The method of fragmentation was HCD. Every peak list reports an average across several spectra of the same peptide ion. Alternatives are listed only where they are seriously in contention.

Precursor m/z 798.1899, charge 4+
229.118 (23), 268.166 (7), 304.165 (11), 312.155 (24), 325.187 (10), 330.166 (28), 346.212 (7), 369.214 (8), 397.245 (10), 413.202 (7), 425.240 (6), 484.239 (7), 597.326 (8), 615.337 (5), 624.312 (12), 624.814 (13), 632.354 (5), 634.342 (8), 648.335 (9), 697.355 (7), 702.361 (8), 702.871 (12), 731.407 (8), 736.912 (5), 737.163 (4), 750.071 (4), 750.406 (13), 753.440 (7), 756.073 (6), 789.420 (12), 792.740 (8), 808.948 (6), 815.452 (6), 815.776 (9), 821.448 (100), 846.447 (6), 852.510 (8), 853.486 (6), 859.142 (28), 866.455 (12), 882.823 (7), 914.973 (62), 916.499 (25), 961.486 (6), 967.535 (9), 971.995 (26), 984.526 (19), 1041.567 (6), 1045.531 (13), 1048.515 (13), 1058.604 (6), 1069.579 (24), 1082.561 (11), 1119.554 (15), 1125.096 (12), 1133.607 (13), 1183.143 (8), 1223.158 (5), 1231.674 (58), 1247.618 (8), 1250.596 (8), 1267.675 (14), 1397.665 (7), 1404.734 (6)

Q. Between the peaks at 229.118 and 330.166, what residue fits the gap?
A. That is a gap of 101.048, so it matches threonine (T) (residue mass 101.048).

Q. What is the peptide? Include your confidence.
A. LDTITALPVQGLHVDLVHGKDDVAELHKR (almost certain)

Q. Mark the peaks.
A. b2 at 229.118, b3-H2O at 312.155, int. PVQ at 325.187, b3 at 330.166, b4-H2O at 425.240, b6-H2O at 597.326, b6 at 615.337, int. PVQGLH at 632.354, y11++ at 634.342, y12++ at 702.871, y6 at 753.440, y20+++ at 756.073, y14++ at 808.948, y22+++ at 821.448, y7 at 852.510, y23+++ at 859.142, y15++ at 866.455, y24+++ at 882.823, y25+++ at 916.499, y8 at 967.535, y17++ at 984.526, y19++ at 1069.579, y9 at 1082.561, y20-NH3++ at 1125.096, y20++ at 1133.607, y21++ at 1183.143, y22-NH3++ at 1223.158, y22++ at 1231.674, y11 at 1267.675, y12 at 1404.734